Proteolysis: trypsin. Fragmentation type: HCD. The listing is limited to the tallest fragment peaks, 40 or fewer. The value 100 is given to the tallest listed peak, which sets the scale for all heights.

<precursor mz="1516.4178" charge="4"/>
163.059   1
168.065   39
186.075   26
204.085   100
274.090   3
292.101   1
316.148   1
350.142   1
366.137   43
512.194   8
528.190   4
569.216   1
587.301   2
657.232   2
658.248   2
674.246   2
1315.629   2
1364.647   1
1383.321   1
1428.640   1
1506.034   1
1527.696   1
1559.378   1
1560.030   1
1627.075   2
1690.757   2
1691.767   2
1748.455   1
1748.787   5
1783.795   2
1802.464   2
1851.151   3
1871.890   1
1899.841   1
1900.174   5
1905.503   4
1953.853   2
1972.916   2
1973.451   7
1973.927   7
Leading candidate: no peptide assigned
Measured neutral mass: 6061.642 Da